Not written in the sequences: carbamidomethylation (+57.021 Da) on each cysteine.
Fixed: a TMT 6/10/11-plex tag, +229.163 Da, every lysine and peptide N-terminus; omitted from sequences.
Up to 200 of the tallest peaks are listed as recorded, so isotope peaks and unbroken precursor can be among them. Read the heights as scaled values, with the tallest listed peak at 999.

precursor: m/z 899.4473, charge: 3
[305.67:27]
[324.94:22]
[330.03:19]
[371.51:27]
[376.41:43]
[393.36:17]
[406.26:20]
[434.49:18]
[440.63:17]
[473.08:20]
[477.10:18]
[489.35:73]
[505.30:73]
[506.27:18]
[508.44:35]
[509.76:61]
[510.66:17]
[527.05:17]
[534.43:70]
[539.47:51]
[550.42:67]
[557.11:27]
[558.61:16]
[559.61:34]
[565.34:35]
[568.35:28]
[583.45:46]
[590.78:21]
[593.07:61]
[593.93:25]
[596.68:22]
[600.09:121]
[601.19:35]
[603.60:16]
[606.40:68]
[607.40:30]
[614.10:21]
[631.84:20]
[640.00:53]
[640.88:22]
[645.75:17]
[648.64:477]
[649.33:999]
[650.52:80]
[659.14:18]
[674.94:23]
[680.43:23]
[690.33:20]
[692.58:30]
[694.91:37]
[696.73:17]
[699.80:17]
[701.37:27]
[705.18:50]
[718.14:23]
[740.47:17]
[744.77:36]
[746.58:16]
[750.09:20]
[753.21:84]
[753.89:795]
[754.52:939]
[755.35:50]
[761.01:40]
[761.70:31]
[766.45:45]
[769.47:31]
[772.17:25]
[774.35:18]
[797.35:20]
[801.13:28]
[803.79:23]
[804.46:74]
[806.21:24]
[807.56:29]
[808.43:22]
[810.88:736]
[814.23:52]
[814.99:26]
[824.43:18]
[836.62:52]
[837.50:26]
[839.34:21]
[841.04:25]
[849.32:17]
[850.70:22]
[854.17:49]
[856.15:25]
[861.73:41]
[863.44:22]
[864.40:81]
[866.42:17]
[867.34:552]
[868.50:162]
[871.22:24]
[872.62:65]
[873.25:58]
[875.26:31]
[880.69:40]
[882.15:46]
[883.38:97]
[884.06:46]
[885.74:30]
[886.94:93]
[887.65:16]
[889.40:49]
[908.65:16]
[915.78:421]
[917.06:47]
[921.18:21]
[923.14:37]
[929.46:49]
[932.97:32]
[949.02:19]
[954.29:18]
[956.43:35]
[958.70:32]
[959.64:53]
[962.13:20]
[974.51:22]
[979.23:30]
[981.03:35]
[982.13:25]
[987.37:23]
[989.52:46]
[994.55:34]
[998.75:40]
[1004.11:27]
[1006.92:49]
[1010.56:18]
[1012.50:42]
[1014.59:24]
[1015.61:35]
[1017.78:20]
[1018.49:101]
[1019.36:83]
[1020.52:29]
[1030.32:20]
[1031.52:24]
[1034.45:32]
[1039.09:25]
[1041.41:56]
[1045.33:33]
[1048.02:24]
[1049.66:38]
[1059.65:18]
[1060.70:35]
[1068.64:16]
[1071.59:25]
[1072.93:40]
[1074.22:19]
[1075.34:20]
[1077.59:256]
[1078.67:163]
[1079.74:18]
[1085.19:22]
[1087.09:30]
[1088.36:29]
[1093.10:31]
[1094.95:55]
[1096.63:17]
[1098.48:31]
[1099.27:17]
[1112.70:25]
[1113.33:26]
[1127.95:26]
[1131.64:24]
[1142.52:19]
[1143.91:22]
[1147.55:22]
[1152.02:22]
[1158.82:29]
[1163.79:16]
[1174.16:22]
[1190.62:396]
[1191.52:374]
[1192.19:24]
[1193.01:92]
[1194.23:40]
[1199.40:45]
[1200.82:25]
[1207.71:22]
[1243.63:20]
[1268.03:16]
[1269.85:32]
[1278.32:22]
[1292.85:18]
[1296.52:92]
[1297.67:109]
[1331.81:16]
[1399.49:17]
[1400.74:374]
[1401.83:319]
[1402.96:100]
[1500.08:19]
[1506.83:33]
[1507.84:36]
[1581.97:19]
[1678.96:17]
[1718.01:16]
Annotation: 505.30: y2 | 606.40: y3 | 1018.49: y7 | 1296.52: y9 | 648.64: y9 2+ | 753.89: y11 2+ | 810.88: y12 2+ | 915.78: y14 2+ | 1077.59: b7 | 1190.62: b8 | 1400.74: b10 | 769.47: b5-H3PO4 | 600.09: y9-H3PO4 2+ or y8 2+ | 506.27: y2 iso1 | 607.40: y3 iso1 | 1019.36: y7 iso1 | 1078.67: b7 iso1 | 1191.52: b8 iso1 | 1401.83: b10 iso1
Call: MES[Phospho]PIPILPLPT[Phospho]PDAETEK (confidence 95%)
Precursor mass error: -1.4 ppm; Explained intensity: 37%; Neutral mass: 2695.320 Da

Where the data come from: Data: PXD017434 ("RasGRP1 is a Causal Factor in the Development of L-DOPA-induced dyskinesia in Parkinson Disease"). The sample was prepared from Mus musculus. Sample conditions: material: striatum; treatment: L-DOPA; extract: phosphopeptide enrichment (Fe-NTA). The enzyme used for digestion was trypsin. The measurements used Orbitrap Fusion as the mass spectrometer and CID for fragmentation. Fragment tolerance: 0.5 m/z.